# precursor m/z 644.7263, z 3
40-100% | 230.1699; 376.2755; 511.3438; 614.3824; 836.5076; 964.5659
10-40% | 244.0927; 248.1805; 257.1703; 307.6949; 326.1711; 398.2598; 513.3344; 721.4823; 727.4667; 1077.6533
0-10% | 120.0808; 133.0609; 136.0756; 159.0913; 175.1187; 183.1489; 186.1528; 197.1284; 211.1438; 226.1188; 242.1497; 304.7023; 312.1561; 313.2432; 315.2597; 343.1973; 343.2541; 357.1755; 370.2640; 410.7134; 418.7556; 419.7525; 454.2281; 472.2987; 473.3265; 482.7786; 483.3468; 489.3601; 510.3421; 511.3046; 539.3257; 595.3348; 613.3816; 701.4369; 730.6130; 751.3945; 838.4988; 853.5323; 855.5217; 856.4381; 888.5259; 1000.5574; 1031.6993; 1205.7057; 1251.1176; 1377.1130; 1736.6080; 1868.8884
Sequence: (+229.16)-PALPLDQLQITHK(+229.16)
P(correct): 99%
PTMs: a TMT 6/10/11-plex tag on the N-terminus and a TMT 6/10/11-plex tag on K13; Monoisotopic mass: 1931.1610 Da; Share of listed intensity explained: 80%; Backbone bonds with an ion: 10 of 12; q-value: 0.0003; Source protein: Activating signal cointegrator 1 complex subunit 2 (ASCC2, Q9H1I8); Taxon: Homo sapiens; Precursor neutral mass: 1931.157 Da; Order taken from the database: P1-A2, P4-L5
Explained peaks:
  183.1489 int LP-CO
  211.1438 int LP
  230.1699 whole tag
  242.1497 int QL
  244.0927 int DQ
  257.1703 y2++
  307.6949 y3++
  326.1711 int PLD
  343.1973 int QIT
  357.1755 int LDQ
  370.2640 a2
  376.2755 y1
  398.2598 b2
  419.7525 y5-NH3++
  454.2281 int PLDQ
  483.3468 a3
  511.3438 b3
  513.3344 y2
  614.3824 y3
  721.4823 b5
  727.4667 y4
  836.5076 b6
  838.4988 y5-NH3
  855.5217 y5
  964.5659 b7
  1077.6533 b8
  1205.7057 b9

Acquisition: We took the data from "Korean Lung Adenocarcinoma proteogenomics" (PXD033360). Taxon: Homo sapiens. Sample conditions: material: lung tissue; clinical group: never-smoker lung adenocarcinoma without EGFR or ALK alteration; extract: tryptic peptides, high-pH reversed-phase fraction, global proteome; fraction: 12. The protease here was trypsin. Peptides were fragmented with HCD and the spectra were recorded on Q Exactive.